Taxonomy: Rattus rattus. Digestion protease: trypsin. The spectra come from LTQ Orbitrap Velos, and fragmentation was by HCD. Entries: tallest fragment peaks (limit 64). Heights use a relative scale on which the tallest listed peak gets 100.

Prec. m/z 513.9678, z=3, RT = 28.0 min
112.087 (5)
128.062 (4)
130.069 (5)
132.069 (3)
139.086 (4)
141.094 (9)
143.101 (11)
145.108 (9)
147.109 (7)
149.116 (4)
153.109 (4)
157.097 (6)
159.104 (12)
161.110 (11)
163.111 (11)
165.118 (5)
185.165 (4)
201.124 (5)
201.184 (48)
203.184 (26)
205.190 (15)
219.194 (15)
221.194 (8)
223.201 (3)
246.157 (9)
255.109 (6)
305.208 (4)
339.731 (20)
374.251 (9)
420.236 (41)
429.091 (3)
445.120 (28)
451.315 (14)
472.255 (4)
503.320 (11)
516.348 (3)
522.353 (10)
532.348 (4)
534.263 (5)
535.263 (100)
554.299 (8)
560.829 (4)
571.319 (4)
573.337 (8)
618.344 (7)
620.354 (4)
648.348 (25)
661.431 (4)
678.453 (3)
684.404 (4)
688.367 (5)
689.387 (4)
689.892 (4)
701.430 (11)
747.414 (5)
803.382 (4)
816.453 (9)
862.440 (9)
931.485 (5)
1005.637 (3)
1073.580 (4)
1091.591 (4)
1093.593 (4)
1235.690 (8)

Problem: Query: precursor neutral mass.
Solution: 1538.882 Da, found by subtracting 1.00728 from the m/z and multiplying the difference by 3.

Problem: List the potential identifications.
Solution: [iTRAQ8plex]-DDIVDRAK[iTRAQ8plex]
ID confidence: very high
Other contenders: none

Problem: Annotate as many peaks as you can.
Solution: y1 451.315 | y2 522.353 | y3 678.453 | y3++ 339.731 | y6 1005.637 | y6++ 503.320 | y7++ 560.829 | b1 420.236 | b2 535.263 | b3 648.348 | b4 747.414 | b5 862.440 | y3-NH3 661.431 | a3 620.354 | imm(R-NH3) 112.087 | whole tag 305.208